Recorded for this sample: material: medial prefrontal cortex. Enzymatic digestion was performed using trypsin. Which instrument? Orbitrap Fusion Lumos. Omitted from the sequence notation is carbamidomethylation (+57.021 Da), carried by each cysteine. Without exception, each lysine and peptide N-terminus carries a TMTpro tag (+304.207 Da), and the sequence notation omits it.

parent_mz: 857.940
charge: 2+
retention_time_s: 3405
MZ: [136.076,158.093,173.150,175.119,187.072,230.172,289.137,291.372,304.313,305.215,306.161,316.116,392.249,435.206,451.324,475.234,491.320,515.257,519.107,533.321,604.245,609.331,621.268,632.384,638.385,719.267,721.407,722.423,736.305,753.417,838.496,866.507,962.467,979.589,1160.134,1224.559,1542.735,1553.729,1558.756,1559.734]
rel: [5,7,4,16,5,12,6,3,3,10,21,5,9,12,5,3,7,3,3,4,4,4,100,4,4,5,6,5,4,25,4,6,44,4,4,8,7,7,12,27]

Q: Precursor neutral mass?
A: M = (m/z − 1.00728) × 2 = 1713.865 Da.

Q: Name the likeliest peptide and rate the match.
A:
* SVFDILDGEEMR	high

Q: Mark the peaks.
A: 158.093 -> y1-NH3; 175.119 -> y1; 187.072 -> GE internal; 289.137 -> y2-NH3; 305.215 -> whole tag; 306.161 -> y2; 316.116 -> GEE internal; 392.249 -> b1; 435.206 -> y3; 491.320 -> b2; 604.245 -> y5-NH3; 621.268 -> y5; 638.385 -> b3; 719.267 -> y6-NH3; 736.305 -> y6; 753.417 -> b4; 866.507 -> b5; 962.467 -> y8; 979.589 -> b6; 1224.559 -> y10

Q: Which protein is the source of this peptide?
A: Cap-specific mRNA (nucleoside-2'-O-)-methyltransferase 1 (Cmtr1, Q9DBC3), residues 203 to 214; number of other genes with the same peptide: 2.